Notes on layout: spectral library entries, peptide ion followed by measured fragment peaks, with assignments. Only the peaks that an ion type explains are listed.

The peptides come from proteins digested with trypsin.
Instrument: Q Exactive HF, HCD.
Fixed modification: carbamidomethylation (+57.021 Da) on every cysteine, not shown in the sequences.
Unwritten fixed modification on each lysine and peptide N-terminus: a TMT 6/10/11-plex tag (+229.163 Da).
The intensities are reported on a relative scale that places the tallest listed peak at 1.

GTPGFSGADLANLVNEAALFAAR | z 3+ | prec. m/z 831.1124
120.081 = 1.00 F immonium
145.061 = 0.15 internal-SG
155.082 = 0.19 internal-PG
158.093 = 0.24 y1-17
175.119 = 0.82 y1
185.129 = 0.13 internal-LA
186.088 = 0.17 internal-AN
191.118 = 0.11 internal-FA-28
200.140 = 0.37 internal-NL-28
201.124 = 0.31 internal-DL-28
216.098 = 0.29 internal-SGA
219.113 = 0.12 internal-FA
226.083 = 0.16 internal-NE-18
228.135 = 0.30 internal-NL
229.119 = 0.16 internal-DL
229.129 = 0.15 y2-17
230.171 = 0.64 cleaved tag
244.093 = 0.40 internal-NE
246.156 = 0.28 y2
287.192 = 0.25 b1
299.172 = 0.22 internal-LAN
315.130 = 0.14 internal-NEA
317.193 = 0.51 y3
331.125 = 0.49 internal-SGAD
360.245 = 0.25 a2
388.240 = 0.98 b2
457.298 = 0.54 a3
464.262 = 0.58 y4
542.314 = 0.77 b4
577.346 = 0.28 y5
648.384 = 0.20 y6
661.388 = 0.34 a5
689.383 = 0.56 b5
719.421 = 0.21 y7
776.414 = 0.17 b6
833.437 = 0.13 b7
904.471 = 0.13 b8
962.507 = 0.32 y9
1019.501 = 0.66 b9
1061.574 = 0.15 y10
Probability correct: 99%